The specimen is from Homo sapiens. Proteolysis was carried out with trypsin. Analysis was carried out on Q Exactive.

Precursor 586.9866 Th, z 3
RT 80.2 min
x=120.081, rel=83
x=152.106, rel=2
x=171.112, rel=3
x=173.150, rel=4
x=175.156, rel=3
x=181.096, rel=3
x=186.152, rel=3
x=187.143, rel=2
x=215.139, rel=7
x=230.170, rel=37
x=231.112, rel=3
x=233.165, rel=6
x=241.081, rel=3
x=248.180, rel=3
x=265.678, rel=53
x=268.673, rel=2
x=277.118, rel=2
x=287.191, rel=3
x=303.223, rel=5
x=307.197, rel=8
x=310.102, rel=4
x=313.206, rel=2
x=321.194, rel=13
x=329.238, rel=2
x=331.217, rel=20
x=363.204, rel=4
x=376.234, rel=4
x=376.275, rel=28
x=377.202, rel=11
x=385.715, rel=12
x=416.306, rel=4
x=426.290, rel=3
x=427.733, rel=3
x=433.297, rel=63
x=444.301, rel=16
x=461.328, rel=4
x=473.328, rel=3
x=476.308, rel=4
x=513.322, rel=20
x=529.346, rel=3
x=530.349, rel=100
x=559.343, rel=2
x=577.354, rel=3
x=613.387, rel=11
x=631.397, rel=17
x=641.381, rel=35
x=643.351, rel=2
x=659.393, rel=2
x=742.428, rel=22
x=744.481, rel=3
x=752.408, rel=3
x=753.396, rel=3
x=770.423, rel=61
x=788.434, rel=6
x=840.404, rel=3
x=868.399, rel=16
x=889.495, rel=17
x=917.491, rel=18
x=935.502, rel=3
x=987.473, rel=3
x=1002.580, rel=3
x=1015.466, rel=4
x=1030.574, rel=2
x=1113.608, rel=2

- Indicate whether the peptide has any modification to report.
  Reportable modification: yes; a TMT 6/10/11-plex tag on the N-terminus, phosphorylation on S3 and a TMT 6/10/11-plex tag on K11.

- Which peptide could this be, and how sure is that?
  (+229.16)-TIS(+79.97)QEFLTPGK(+229.16) (confident, 99%)

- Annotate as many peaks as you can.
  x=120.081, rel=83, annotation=imm F
x=152.106, rel=2, annotation=none
x=171.112, rel=3, annotation=none
x=173.150, rel=4, annotation=none
x=175.156, rel=3, annotation=none
x=181.096, rel=3, annotation=none
x=186.152, rel=3, annotation=none
x=187.143, rel=2, annotation=int(LT-CO)
x=215.139, rel=7, annotation=int(LT)
x=230.170, rel=37, annotation=intact tag
x=231.112, rel=3, annotation=none
x=233.165, rel=6, annotation=none
x=241.081, rel=3, annotation=none
x=248.180, rel=3, annotation=none
x=265.678, rel=53, annotation=y3(2+)
x=268.673, rel=2, annotation=none
x=277.118, rel=2, annotation=int(EF)
x=287.191, rel=3, annotation=none
x=303.223, rel=5, annotation=a1
x=307.197, rel=8, annotation=y4-H2O(2+)
x=310.102, rel=4, annotation=none
x=313.206, rel=2, annotation=none
x=321.194, rel=13, annotation=none
x=329.238, rel=2, annotation=none
x=331.217, rel=20, annotation=b1
x=363.204, rel=4, annotation=none
x=376.234, rel=4, annotation=none
x=376.275, rel=28, annotation=y1
x=377.202, rel=11, annotation=none
x=385.715, rel=12, annotation=none
x=416.306, rel=4, annotation=a2
x=426.290, rel=3, annotation=b2-H2O
x=427.733, rel=3, annotation=none
x=433.297, rel=63, annotation=y2
x=444.301, rel=16, annotation=b2
x=461.328, rel=4, annotation=none
x=473.328, rel=3, annotation=none
x=476.308, rel=4, annotation=none
x=513.322, rel=20, annotation=b3-H3PO4
x=529.346, rel=3, annotation=none
x=530.349, rel=100, annotation=y3
x=559.343, rel=2, annotation=none
x=577.354, rel=3, annotation=none
x=613.387, rel=11, annotation=y4-H2O
x=631.397, rel=17, annotation=y4
x=641.381, rel=35, annotation=b4-H3PO4
x=643.351, rel=2, annotation=none
x=659.393, rel=2, annotation=none
x=742.428, rel=22, annotation=none
x=744.481, rel=3, annotation=y5
x=752.408, rel=3, annotation=none
x=753.396, rel=3, annotation=none
x=770.423, rel=61, annotation=b5-H3PO4
x=788.434, rel=6, annotation=none
x=840.404, rel=3, annotation=a5
x=868.399, rel=16, annotation=b5
x=889.495, rel=17, annotation=none
x=917.491, rel=18, annotation=b6-H3PO4
x=935.502, rel=3, annotation=none
x=987.473, rel=3, annotation=a6
x=1002.580, rel=3, annotation=y7-H2O
x=1015.466, rel=4, annotation=b6
x=1030.574, rel=2, annotation=b7-H3PO4
x=1113.608, rel=2, annotation=none

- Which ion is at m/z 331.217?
  The annotation at m/z 331.217 is b1, which stands for the first residue (T), charge 1+.

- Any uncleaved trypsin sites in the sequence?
  None.

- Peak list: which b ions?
  b1, b2, b5 and b6.

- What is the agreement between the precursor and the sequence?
  From the calculated m/z, 586.9863, an error of +0.5 ppm follows.